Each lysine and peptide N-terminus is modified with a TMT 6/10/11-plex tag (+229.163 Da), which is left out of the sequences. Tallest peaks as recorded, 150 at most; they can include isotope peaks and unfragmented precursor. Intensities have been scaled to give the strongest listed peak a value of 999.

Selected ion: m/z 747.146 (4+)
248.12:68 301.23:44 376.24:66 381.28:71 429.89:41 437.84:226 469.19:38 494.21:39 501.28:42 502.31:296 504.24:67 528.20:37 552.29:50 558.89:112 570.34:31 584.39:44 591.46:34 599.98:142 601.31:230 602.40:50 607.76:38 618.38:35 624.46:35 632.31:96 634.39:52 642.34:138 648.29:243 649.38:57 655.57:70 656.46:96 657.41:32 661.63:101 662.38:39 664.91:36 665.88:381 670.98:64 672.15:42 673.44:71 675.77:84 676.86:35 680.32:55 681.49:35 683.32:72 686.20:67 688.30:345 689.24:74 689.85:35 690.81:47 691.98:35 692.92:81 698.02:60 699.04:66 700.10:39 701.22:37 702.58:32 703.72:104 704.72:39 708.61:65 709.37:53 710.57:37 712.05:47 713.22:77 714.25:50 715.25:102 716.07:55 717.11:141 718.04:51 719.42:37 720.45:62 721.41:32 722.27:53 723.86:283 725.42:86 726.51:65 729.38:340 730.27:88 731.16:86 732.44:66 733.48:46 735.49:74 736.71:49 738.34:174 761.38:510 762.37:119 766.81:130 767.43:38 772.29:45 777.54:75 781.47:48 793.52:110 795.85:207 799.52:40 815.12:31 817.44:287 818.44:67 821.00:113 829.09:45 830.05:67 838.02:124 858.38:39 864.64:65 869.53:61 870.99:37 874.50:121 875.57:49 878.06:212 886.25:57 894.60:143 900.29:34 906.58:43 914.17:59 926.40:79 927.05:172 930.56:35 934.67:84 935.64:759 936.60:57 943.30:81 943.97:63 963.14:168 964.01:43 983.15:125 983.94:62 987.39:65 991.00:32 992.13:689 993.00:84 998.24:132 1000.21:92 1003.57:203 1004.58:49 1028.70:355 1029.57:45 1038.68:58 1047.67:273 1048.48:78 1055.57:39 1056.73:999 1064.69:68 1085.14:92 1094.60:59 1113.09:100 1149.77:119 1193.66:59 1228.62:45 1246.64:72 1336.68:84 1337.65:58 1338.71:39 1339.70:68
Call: ITGM(+15.99)LLEIDNSELLHMLESPESLR, very high, 99%
Modified residues: oxidation on M4
Molecular formula: C126[13C]4H218N31[15N]O43S2
Monoisotopic mass: 2984.5402 Da
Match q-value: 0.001
Observed mass: 2984.555 Da
Fragment matches:
  504.24 y4
  601.31 y5 +P
  688.30 y6 +S
  817.44 y7 +E
  599.98 y10++ +HML
  656.46 y11++ +L
  821.00 y14++ +SEL
  878.06 y15++ +N
  935.64 y16++ +D
  992.13 y17++ +I
  1056.73 y18++ +E
  1113.09 y19++ +L
  501.28 b3 +ITG
  648.29 b4 +M(+15.99)
  761.38 b5 +L
  874.50 b6 +L
  1003.57 b7 +E
  838.02 b13++
  894.60 b14++ +L
  963.14 b15++ +H
  1028.70 b16++ +M
  1085.14 b17++ +L
  1149.77 b18++ +E
  983.15 y17-H2O++
  1047.67 y18-H2O++
  602.40 y5 M+1
  649.38 b4 M+1
  689.24 y6 M+1
  762.37 b5 M+1
  818.44 y7 M+1
  875.57 b6 M+1
  1004.58 b7 M+1

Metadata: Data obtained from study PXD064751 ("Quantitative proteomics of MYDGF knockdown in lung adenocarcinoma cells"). The sample was taken from Homo sapiens. Proteolysis was carried out with trypsin. Which instrument and fragmentation? Orbitrap Fusion Lumos and CID. The fragment scans are low resolution (about ±0.5 m/z).